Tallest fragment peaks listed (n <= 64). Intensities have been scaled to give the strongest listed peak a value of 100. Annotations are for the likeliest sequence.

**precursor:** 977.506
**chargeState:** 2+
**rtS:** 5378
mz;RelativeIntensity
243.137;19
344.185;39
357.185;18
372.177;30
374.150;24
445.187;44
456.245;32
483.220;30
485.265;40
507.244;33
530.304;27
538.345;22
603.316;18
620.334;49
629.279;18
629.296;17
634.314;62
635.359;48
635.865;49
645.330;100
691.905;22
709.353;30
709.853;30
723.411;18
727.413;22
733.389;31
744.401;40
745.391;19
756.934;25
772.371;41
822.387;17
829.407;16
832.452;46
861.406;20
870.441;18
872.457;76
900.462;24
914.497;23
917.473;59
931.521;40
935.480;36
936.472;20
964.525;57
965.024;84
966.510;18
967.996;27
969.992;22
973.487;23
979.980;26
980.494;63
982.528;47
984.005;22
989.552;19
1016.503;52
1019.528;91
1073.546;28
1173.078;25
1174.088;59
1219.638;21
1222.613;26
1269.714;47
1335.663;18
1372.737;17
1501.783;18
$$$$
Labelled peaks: 344.185 [b3], 507.244 [b4], 530.304 [y4], 620.334 [b5], 645.330 [y5], 744.401 [y6], 822.387 [b7], 870.441 [y14++], 872.457 [y7], 917.473 [b8-H2O], 935.480 [b8], 1019.528 [y8], 1219.638 [y10]
Proposed sequence: TLEYLDSLFQVDNLQR - 0.50 or TLEYLDSLFQVDNIQR - 0.50
I/L variants: identical fragment masses.
Observed mass: 1952.997 Da

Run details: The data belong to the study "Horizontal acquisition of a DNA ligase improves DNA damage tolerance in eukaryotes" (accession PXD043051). The sample was taken from Adineta vaga. Recorded for this sample: material: whole animal soluble protein extract. Protein cleavage by trypsin. Run on timsTOF Pro.